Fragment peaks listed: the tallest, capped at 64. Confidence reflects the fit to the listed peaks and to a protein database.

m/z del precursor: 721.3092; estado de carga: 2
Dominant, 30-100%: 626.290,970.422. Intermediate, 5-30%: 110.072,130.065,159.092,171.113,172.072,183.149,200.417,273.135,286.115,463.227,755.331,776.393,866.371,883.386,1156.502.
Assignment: GNNWSQEYGSSGR
Probability: 99%
Modified residues: none
Error: +1.4 ppm
Intensity explained: 79%
Protein: Common salivary protein 1, isoform CRA_a (Csap1, A6HCN7)
Organism: Rattus norvegicus
Neutral mass: 1440.604 Da
Order not fixed by the main ion series: G1-N2, G9-R13
Peak identities:
ion	m/z
Imm-W	159.092
b2	172.072
b3	286.115
y5	463.227
y6	626.290
y7	755.331
y8-NH3	866.371
y8	883.386
y9	970.422
y10	1156.502

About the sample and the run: Organism: Rattus norvegicus. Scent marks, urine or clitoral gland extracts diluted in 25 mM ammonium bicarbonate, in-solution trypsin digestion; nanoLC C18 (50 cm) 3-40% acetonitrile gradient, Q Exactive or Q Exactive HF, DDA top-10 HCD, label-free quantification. Conditions of this sample: method: nanoLC-MS/MS, data-dependent acquisition, label-free. Enzyme: trypsin.